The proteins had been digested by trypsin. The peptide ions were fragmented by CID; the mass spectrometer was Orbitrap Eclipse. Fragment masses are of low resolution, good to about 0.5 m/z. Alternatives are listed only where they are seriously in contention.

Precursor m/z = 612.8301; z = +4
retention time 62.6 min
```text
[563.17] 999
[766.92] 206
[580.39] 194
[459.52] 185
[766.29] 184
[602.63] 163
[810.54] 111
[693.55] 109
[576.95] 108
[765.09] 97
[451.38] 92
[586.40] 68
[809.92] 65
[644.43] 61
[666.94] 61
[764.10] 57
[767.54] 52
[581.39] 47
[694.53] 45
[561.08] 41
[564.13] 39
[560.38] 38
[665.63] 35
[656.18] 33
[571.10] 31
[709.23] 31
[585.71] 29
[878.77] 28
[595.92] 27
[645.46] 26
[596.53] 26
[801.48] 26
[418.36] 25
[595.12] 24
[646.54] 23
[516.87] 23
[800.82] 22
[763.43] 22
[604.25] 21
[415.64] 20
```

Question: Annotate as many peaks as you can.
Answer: y1 at 451.38; y2 at 580.39; y3 at 693.55; y5(2+) at 459.52; y9(2+) at 665.63; y13(3+) at 602.63; b1 at 418.36; b8(2+) at 595.92; b11(2+) at 766.29; y3 M+1 at 694.53

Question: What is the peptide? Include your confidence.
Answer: {"[TMTpro]-LPEGRFDAPEDSHLEK[TMTpro]": 0.99}